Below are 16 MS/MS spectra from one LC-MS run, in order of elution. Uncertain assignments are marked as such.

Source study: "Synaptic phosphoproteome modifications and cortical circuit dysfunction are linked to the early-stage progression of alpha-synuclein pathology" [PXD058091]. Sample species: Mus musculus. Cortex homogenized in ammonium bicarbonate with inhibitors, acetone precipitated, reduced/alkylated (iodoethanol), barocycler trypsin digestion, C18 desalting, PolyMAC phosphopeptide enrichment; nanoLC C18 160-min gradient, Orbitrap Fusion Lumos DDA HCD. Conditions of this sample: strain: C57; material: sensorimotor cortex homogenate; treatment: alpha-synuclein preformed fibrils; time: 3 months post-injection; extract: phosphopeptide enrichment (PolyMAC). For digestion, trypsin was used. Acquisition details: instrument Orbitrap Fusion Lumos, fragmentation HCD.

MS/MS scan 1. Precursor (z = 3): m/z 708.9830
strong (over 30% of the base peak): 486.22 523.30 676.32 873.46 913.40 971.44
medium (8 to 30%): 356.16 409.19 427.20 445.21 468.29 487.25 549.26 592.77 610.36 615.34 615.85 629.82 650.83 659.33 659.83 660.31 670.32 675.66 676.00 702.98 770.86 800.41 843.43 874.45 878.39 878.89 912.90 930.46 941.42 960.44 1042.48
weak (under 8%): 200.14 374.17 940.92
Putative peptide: SPRPQSFC(+57.02)HSSSIS(+79.97)PQDK
How sure: 75%
Other contenders: SPRPQSFC(+57.02)HSSS(+79.97)ISPQDK [10%]; SPRPQSFC(+57.02)HSS(+79.97)SISPQDK [5%]
Protein match: Arf-GAP with SH3 domain, ANK repeat and PH domain-containing protein 1 (Asap1, Q9QWY8)
Interpreted peaks for the leading candidate: y4 at 487.25; b9 2+ at 549.26; b10 2+ at 592.77; p-H3PO4 3+ at 676.32; p-H2O 3+ at 702.98; b14-H3PO4 2+ at 770.86; b7 at 800.41; y8-H3PO4 at 843.43; y9-H3PO4 at 930.46; b17-H3PO4 2+ at 940.92; y8 at 941.42; b8 at 960.44

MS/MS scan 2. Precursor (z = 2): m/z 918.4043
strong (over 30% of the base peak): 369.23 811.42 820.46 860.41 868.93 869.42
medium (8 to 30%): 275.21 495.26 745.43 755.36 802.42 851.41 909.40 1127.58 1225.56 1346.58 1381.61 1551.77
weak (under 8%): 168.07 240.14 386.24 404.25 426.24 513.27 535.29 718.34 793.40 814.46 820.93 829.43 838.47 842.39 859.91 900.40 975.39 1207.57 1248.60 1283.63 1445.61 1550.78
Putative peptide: EVKS(+79.97)SPSES(+79.97)PLMEKK
How sure: 70%
Other contenders: EVKSS(+79.97)PSES(+79.97)PLMEKK [25%]
Protein match: Sodium-dependent phosphate transporter 1 (Slc20a1, Q61609)
Interpreted peaks for the leading candidate: y2 at 275.21; y3-H2O at 386.24; y3 at 404.25; b4-H3PO4 at 426.24; b5-H3PO4 at 513.27; y4 at 535.29; y6 at 745.43; y13-H3PO4 2+ at 755.36; y7-H3PO4 at 814.46; p-H3PO4 2+ at 869.42; p-H2O 2+ at 909.40; y10-H3PO4 at 1127.58; y10 at 1225.56; y12-H3PO4 at 1381.61

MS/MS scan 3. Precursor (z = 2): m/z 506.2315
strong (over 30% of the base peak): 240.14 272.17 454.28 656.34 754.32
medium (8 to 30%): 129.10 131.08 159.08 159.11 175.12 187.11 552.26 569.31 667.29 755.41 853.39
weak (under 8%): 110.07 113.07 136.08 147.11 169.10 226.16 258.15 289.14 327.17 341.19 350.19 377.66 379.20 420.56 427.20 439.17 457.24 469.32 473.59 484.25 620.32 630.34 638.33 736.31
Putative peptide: ASVSDLS(+79.97)PR
How sure: 99%
Matched intensity: 86%; Protein match: Thyroid hormone receptor-associated protein 3 (Thrap3, Q569Z6)
Interpreted peaks: a2 at 131.08; b2 at 159.08; int(SV-CO) at 159.11; int(SV-H2O) at 169.10; y1 at 175.12; int(SV) at 187.11; b3-H2O at 240.14; b3 at 258.15; y2 at 272.17; b4-H2O at 327.17; y3-H3PO4 at 341.19; y6 2+ at 377.66; y7 2+ at 427.20; y3 at 439.17; y4-H3PO4 at 454.28; p-H3PO4 2+ at 457.24; y4 at 552.26; y5-H3PO4 at 569.31; y6-H3PO4 at 656.34; y5 at 667.29; y6-H2O at 736.31; y6 at 754.32; y7-H3PO4 at 755.41; y7 at 853.39

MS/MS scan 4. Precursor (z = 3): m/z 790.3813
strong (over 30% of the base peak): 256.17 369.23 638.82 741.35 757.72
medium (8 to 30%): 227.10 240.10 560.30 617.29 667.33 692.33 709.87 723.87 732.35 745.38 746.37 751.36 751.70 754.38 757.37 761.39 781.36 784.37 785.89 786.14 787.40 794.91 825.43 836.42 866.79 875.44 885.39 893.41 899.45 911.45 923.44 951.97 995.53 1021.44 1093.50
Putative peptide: YRPLHNAASHEGLAATSGS(+79.97)PPR
How sure: 65%
Other contenders: YRPLHNAASHEGLAATS(+79.97)GSPPR [15%]; YRPLHNAASHEGLAAT(+79.97)SGSPPR [10%]
Protein match: Sterile alpha motif domain-containing protein 14 (Samd14, Q8K070)
Interpreted peaks for the leading candidate: int(LAA) at 256.17; y3 at 369.23; b11 2+ at 638.82; b12 2+ at 667.33; b13 2+ at 723.87; y8-H3PO4 at 754.38; p-H3PO4 3+ at 757.72; p-H2O 3+ at 784.37; b15 2+ at 794.91; y9-H3PO4 at 825.43; b16-H2O 2+ at 836.42; b19-H3PO4 2+ at 951.97; y11-H3PO4 at 995.53; y11 at 1093.50

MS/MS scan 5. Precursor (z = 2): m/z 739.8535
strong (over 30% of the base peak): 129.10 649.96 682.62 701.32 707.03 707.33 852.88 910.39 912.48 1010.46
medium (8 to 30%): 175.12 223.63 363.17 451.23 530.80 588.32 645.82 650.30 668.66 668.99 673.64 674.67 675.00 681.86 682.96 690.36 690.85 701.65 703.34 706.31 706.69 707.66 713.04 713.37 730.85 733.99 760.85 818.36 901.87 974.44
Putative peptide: GGPASVPSAS(+79.97)PGTSVK
How sure: 40%
Other contenders: GGPASVPSASPGTS(+79.97)VK [10%]; GGPASVPS(+79.97)ASPGTSVK [5%]
Interpreted peaks for the leading candidate: y1-H2O at 129.10; b6-H2O at 451.23; y6 at 588.32; p-H3PO4 2+ at 690.85; p-H2O 2+ at 730.85; y10-H3PO4 at 912.48; y10 at 1010.46

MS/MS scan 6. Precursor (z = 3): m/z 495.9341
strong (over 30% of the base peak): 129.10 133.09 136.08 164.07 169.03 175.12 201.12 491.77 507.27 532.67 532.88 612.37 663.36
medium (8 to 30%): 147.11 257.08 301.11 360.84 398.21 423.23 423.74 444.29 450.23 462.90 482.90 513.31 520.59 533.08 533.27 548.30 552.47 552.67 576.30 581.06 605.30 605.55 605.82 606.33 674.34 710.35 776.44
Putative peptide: LNHVAAGLVS(+79.97)PSLK
How sure: 85%
Matched intensity: 26%; Protein match: Serine and arginine-rich splicing factor 11 (Srsf11, E9Q6E5)
Interpreted peaks: y1-H2O at 129.10; y1 at 147.11; y4 at 444.29; y5-H3PO4 at 513.31; y6-H3PO4 at 612.37; b7 at 663.36; y6 at 710.35; b8 at 776.44

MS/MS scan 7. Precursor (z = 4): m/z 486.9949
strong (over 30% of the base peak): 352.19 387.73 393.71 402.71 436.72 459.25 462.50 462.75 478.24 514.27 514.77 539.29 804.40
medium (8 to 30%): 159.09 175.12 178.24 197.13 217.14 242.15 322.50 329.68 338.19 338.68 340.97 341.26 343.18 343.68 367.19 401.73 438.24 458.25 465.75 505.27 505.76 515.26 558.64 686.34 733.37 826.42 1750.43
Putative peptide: KRYS(+79.97)WVQLAGHTGSFK
How sure: 99%
Matched intensity: 56%; Protein match: Inositol-trisphosphate 3-kinase A (Itpka, Q8R071)
Interpreted peaks: W immonium at 159.09; int(QL) at 242.15; y6-H2O 2+ at 329.68; y6 2+ at 338.68; b5-H3PO4 2+ at 352.19; y7 2+ at 367.19; y8-H2O 2+ at 393.71; b6-H3PO4 2+ at 401.73; y8 2+ at 402.71; y4 at 438.24; y9 2+ at 459.25; p-H3PO4 4+ at 462.50; p-H3PO4 4+ 13C at 462.75; b7-H3PO4 2+ at 465.75; y10-H2O 2+ at 514.27; y10-NH3 2+ at 514.77; y5 at 539.29; y7 at 733.37; y8 at 804.40

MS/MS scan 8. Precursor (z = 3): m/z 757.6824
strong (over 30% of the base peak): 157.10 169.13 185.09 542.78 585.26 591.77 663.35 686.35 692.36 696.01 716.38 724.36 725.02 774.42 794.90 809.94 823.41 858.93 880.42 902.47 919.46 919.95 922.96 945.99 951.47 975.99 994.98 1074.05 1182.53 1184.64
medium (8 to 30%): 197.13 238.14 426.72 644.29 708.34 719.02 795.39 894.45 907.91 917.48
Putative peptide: SPSGGAAGPLLT(+79.97)PSQS(+79.97)LDGSRR
How sure: 45%
Other contenders: SPSGGAAGPLLT(+79.97)PS(+79.97)QSLDGSRR [40%]; SPSGGAAGPLLT(+79.97)PSQSLDGS(+79.97)RR [5%]
Protein match: BTB/POZ domain-containing protein KCTD12 (Kctd12, Q6WVG3)
Interpreted peaks for the leading candidate: a2 at 157.10; b2 at 185.09; y4 2+ at 238.14; y10-H3PO4 2+ at 542.78; b8 at 585.26; y10 2+ at 591.77; y6-NH3 at 686.35; p-H3PO4 3+ at 725.02; y14-H3PO4 2+ at 794.90; y15-H3PO4 2+ at 823.41; y16-H3PO4 2+ at 858.93; y17-H3PO4 2+ at 894.45; y16 2+ at 907.91; y18-H3PO4 2+ at 922.96; y19-H3PO4 2+ at 951.47; y20-H3PO4 2+ at 994.98; y10 at 1182.53

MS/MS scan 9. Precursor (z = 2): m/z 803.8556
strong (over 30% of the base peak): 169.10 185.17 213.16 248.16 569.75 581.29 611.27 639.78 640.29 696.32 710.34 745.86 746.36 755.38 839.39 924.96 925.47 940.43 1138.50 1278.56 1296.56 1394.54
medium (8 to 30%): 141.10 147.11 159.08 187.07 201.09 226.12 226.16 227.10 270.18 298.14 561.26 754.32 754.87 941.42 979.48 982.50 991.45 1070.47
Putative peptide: VLGTS(+79.97)ETEEGFETK
How sure: 98%
Matched intensity: 49%; Protein match: Rab11 family-interacting protein 5 (Rab11fip5, Q6ZQ33)
Interpreted peaks: y1 at 147.11; int(GT) at 159.08; a2 at 185.17; int(EG) at 187.07; b2 at 213.16; y2 at 248.16; b3 at 270.18; y10-H3PO4 2+ at 569.75; y5 at 581.29; y6 at 710.34; y13 2+ at 754.32; p-H3PO4 2+ at 754.87; y7 at 839.39; y8 at 940.43; y10-H3PO4 at 1138.50; y12-H3PO4 at 1296.56; y12 at 1394.54

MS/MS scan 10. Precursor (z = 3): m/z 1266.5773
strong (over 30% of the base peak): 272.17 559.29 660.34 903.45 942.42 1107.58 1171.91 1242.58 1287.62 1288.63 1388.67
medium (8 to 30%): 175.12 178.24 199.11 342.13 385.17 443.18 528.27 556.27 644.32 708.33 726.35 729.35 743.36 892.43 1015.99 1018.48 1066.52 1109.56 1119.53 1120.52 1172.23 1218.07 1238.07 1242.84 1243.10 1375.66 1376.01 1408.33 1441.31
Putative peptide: S(+79.97)ATPATDGSATPATDGSVTPATDGSITPATDGSVTPATDR
How sure: 15%
Other contenders: SAT(+79.97)PATDGSATPATDGSVTPATDGSITPATDGSVTPATDR [15%]; SATPATDGSAT(+79.97)PATDGSVTPATDGSITPATDGSVTPATDR [10%]; SATPATDGS(+79.97)ATPATDGSVTPATDGSITPATDGSVTPATDR [10%]
Interpreted peaks for the leading candidate: y1 at 175.12; int(PATD) at 385.17; y5 at 559.29; y13 2+ at 644.32; y6 at 660.34; y9 at 903.45; b11-H3PO4 at 942.42; y10 at 1018.48; y11 at 1119.53; y13 at 1287.62; y13 13C at 1288.63; y14 at 1388.67

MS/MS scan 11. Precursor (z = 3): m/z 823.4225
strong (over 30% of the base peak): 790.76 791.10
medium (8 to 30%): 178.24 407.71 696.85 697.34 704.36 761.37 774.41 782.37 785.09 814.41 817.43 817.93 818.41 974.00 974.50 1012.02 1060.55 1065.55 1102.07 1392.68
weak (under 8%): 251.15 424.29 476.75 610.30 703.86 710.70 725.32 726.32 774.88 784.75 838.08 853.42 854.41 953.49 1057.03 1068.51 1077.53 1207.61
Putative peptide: KLS(+79.97)LPTDLKPDLDVKDNSFSR
How sure: 90%
Matched intensity: 52%; Protein match: Syntaxin-binding protein 5 (Stxbp5, Q8K400)
Interpreted peaks: b4-H3PO4 at 424.29; y8 2+ at 476.75; y5 at 610.30; y12 2+ at 696.85; y6 at 725.32; p-H3PO4 3+ at 790.76; p-H3PO4 3+ 13C at 791.10; y14 2+ at 817.43; y14 2+ 13C at 817.93; y7 at 853.42; y17 2+ at 974.00; y17 2+ 13C at 974.50; y12 at 1392.68

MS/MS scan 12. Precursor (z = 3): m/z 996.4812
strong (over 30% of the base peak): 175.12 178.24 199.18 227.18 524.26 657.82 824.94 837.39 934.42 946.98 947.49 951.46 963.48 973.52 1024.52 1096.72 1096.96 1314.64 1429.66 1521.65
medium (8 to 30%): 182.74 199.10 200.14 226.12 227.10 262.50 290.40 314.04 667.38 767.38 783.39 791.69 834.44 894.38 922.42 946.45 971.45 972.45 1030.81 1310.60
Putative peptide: KASKGAGTSLDY(+79.97)SLVDPEDPC(+57.02)ILDISR
How sure: 25%
Other contenders: KASKGAGTSLDYS(+79.97)LVDPEDPC(+57.02)ILDISR [10%]; KASKGAGTS(+79.97)LDYSLVDPEDPC(+57.02)ILDISR [10%]; KAS(+79.97)KGAGTSLDYSLVDPEDPC(+57.02)ILDISR [10%]
Interpreted peaks for the leading candidate: y1 at 175.12; b2 at 200.14; y11 2+ at 657.82; b16 2+ at 837.39; y8 at 973.52; y11 at 1314.64; y12 at 1429.66

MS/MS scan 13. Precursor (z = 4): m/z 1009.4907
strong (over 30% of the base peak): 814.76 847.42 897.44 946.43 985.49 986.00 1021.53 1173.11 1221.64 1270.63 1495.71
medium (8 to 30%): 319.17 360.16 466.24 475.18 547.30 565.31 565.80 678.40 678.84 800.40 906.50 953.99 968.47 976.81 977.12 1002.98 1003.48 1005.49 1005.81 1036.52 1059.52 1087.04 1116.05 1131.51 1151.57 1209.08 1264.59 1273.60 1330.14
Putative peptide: INHTVILDDPFDDPPDLLIPDRS(+79.97)PEPTKEQLDSGR
How sure: 90%
Matched intensity: 61%; Protein match: Peptidyl-prolyl cis-trans isomerase-like 4 (Ppil4, Q9CXG3)
Interpreted peaks: y3 at 319.17; int(DPF) at 360.16; b4 at 466.24; int(DDPF) at 475.18; b5-H2O at 547.30; b5 at 565.31; y10 2+ at 565.80; b6 at 678.40; y12 2+ at 678.84; y22 3+ at 847.42; y16-H3PO4 2+ at 897.44; y16 2+ at 946.43; y17-H3PO4 2+ at 953.99; y17 2+ at 1002.98; y17 2+ 13C at 1003.48; b9 at 1021.53; y18 2+ at 1059.52; y19 2+ at 1116.05; y21-H3PO4 2+ at 1173.11; y22-H3PO4 2+ at 1221.64; y22 2+ at 1270.63; b13 at 1495.71

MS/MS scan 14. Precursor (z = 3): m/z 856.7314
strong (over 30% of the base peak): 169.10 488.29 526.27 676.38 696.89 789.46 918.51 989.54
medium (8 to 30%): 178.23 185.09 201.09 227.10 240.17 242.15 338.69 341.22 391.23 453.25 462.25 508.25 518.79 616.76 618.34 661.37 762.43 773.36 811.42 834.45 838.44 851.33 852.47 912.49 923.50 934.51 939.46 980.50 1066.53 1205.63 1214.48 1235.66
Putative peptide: LSYASAES(+79.97)LETMSEAELPLGFSR
How sure: 50%
Other contenders: LSYASAESLET(+79.97)MSEAELPLGFSR [15%]; LSYAS(+79.97)AESLETMSEAELPLGFSR [5%]; LS(+79.97)YASAESLETMSEAELPLGFSR [5%]
Interpreted peaks for the leading candidate: y6 2+ at 338.69; y6 at 676.38; y7 at 789.46; y8 at 918.51; y17-H3PO4 2+ at 939.46; y9 at 989.54; y11 at 1205.63

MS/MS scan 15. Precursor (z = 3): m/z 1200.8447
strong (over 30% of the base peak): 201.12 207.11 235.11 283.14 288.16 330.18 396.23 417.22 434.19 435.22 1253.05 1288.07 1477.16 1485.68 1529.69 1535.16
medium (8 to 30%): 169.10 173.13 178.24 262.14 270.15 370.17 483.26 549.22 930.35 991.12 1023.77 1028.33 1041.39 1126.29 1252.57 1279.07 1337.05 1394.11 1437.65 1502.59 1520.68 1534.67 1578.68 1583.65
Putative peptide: FSISPANIASFSLTHLTDSDIEQGGS(+79.97)S(+79.97)EDGDKD
How sure: 60%
Interpreted peaks: int(PA) at 169.10; int(SI-CO) at 173.13; int(SI) at 201.12; a2 at 207.11; b2 at 235.11; y2 at 262.14; int(SIS-H2O) at 270.15; int(PAN) at 283.14; int(SIS) at 288.16; b3-H2O at 330.18; int(SPAN) at 370.17; int(PANI) at 396.23; b4-H2O at 417.22; y4 at 434.19; b4 at 435.22; y5 at 549.22; y10-H3PO4 at 1028.33; y10 at 1126.29; y25-H3PO4 2+ at 1337.05; y29-H3PO4 2+ at 1534.67; b29-H3PO4 2+ at 1535.16; y29 2+ at 1583.65

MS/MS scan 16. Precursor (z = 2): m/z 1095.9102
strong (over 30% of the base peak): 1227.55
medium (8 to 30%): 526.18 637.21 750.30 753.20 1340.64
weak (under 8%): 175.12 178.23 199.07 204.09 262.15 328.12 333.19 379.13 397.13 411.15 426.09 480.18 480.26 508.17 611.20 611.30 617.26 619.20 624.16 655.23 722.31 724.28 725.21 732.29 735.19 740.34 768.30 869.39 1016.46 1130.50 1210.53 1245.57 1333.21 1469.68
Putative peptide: (+42.01)-S(+79.97)DTS(+79.97)EEIPNFEEMFASR
How sure: 80%
Other contenders: (+42.01)-SDT(+79.97)S(+79.97)EEIPNFEEMFASR [20%]
Protein match: RNA guanine-N7 methyltransferase activating subunit (Ramac, Q9CQY2)
Interpreted peaks for the leading candidate: y1 at 175.12; y2 at 262.15; b3-H3PO4 at 328.12; y3 at 333.19; b3 at 426.09; y4 at 480.26; y5 at 611.30; int(PNFEE) at 617.26; b5-H3PO4 at 624.16; y6 at 740.34; b6-H3PO4 at 753.20; y7 at 869.39; y8 at 1016.46; y9 at 1130.50; y10-NH3 at 1210.53; y10 at 1227.55; y11 at 1340.64; y12 at 1469.68